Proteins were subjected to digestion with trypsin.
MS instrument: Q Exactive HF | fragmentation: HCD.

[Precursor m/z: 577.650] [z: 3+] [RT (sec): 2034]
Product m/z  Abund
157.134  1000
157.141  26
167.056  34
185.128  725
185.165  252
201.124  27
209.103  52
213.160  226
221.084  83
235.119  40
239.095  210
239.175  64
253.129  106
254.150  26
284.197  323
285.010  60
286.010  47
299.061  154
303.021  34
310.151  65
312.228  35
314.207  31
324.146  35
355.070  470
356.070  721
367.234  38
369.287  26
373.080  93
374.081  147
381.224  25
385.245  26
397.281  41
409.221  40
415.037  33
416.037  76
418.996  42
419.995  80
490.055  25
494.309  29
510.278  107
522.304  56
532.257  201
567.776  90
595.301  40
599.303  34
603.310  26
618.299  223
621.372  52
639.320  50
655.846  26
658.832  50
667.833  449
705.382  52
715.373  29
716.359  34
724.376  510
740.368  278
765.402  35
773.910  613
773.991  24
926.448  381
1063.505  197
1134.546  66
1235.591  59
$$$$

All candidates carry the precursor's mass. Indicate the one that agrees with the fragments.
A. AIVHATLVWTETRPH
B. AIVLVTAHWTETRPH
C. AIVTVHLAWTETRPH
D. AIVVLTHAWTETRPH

Select B (AIVLVTAHWTETRPH).

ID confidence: almost certain
Fragment assignments:
* 157.134 = a2
* 185.128 = b2
* 773.910 = y13^2
* 724.376 = y12^2
* 667.833 = y11^2
* 926.448 = y7
* 284.197 = b3
* 740.368 = y6
* 185.165 = internal-IV-28
* 213.160 = internal-IV
* 618.299 = y10^2
* 532.257 = y8^2
* 1063.505 = y8
* 510.278 = y4
* 253.129 = y2
* 567.776 = y9^2
* 1134.546 = y9
* 310.151 = internal-TAH
* 1235.591 = y10
* 209.103 = internal-AH
* 658.832 = y11-18^2
* 639.320 = y5
* 397.281 = b4
* 235.119 = y2-18
* 409.221 = internal-VTAH
* 324.146 = internal-HW
* 765.402 = y13-17^2
* 312.228 = internal-VLV
* 314.207 = internal-LVT
* 715.373 = y12-18^2
* 201.124 = internal-VT
* 369.287 = a4
* 385.245 = internal-LVTA